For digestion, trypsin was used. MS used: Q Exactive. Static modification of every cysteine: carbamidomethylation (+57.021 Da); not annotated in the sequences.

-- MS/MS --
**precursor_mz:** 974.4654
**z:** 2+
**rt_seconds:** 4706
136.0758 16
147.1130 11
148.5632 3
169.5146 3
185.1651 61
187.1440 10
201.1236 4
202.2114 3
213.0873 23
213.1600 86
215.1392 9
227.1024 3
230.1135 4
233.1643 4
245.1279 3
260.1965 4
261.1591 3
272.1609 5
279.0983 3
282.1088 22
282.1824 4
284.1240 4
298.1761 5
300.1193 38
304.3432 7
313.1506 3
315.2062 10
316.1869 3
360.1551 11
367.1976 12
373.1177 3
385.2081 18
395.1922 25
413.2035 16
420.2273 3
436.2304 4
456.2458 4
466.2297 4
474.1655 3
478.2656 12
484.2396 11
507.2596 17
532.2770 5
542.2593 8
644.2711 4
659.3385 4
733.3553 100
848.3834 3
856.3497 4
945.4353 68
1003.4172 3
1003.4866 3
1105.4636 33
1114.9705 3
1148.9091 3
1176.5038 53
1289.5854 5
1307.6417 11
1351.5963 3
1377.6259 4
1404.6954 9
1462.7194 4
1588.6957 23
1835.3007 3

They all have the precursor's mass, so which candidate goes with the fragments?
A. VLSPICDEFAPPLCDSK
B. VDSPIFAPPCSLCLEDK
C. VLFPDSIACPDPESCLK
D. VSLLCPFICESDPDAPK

The answer is C. Ion matches (b and y): 2 for A, 3 for B, 14 for C and 2 for D.

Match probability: 0.99
Identified fragments: y1 (147.11); y2 (260.20); y3 (420.23); y4 (507.26); y6 (733.36); y7 (848.38); y8 (945.44); y9 (1105.46); y10 (1176.50); y11 (1289.59); y14 (1588.70); b2 (213.16); b6 (659.34); b9 (1003.49); a2 (185.17); int. SI (201.12); int. PD (213.09); int. PE (227.10); int. LF-CO (233.16); int. FP (245.13); int. LF (261.16); int. SIA (272.16); int. PDS-H2O (282.11); int. PDS (300.12); int. FPD (360.16); int. CPD (373.12); int. PDSI (413.20); int. PESC (474.17); int. PDSIA (484.24); int. PDSIAC (644.27)